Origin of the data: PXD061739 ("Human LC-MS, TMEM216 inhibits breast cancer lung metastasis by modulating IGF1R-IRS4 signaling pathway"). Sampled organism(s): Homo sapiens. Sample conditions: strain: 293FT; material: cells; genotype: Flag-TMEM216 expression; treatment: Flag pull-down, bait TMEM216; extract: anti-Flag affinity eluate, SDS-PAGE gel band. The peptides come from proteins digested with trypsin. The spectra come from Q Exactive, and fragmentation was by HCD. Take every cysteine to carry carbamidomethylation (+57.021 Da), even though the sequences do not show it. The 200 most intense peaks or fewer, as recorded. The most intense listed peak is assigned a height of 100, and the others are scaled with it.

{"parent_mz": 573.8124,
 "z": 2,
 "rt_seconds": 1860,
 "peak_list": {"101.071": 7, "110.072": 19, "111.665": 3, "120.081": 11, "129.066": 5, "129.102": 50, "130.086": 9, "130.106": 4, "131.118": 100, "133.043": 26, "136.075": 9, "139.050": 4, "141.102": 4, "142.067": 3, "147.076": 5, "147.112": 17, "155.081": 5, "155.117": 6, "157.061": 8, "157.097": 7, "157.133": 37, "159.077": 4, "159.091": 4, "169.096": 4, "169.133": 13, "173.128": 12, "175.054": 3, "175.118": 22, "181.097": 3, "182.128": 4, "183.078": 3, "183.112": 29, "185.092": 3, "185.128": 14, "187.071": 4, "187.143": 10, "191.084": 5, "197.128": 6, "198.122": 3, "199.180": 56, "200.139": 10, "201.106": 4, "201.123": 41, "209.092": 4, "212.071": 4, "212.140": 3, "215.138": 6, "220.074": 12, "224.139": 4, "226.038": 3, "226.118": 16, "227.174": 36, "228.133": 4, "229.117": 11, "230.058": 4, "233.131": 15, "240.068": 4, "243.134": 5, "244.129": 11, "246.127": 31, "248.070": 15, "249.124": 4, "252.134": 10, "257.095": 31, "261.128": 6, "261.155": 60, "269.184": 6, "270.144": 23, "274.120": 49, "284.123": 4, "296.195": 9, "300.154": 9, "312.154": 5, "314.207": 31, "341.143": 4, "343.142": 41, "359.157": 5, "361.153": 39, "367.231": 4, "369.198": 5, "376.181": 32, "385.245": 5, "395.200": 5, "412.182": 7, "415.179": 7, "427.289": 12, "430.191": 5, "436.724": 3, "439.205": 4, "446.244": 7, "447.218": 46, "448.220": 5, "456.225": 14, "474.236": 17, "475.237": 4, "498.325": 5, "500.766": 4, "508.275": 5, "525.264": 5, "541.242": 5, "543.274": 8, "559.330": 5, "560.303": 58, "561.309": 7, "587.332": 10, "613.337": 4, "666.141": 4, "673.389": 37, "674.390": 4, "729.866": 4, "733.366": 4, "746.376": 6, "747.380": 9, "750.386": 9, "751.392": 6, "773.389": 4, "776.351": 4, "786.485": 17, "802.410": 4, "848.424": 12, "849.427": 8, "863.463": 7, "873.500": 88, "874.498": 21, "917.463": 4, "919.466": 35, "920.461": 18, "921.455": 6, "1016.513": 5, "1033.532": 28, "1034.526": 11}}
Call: ICSLILADNK
Probability correct: 0.99
Other candidates: none close
Mods: only the fixed ones; Chemical formula: C49H87N13O16S; Calculated monoisotopic mass: 1145.6114 Da; Precursor mass error: -1.0 ppm; Matched intensity: 44%; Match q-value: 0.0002; Protein match: Importin-4 (IPO4, Q8TEX9); Residues the ladder does not order: none
Peak labels: 873.50 -> y8 | 261.16 -> y2 | 560.30 -> y5 | 129.10 -> y1-H2O | 274.12 -> b2 | 447.22 -> y4 | 343.14 -> b3-H2O | 361.15 -> b3 | 673.39 -> y6 | 376.18 -> y3 | 246.13 -> a2 | 314.21 -> SLI internal | 1033.53 -> y9 | 133.04 -> immonium C(cam) | 874.50 -> y8 M+1 | 474.24 -> b4 | 147.11 -> y1 | 456.23 -> b4-H2O | 427.29 -> SLIL internal | 244.13 -> y2-NH3 | 130.09 -> y1-NH3 | 300.15 -> LAD internal | 296.20 -> SLI-H2O internal | 543.27 -> y5-NH3 | 446.24 -> a4 | 561.31 -> y5 M+1 | 430.19 -> y4-NH3 | 359.16 -> y3-NH3 | 1016.51 -> y9-NH3 | 448.22 -> y4 M+1 | 674.39 -> y6 M+1 | 130.11 -> y1-H2O M+1 | 475.24 -> b4 M+1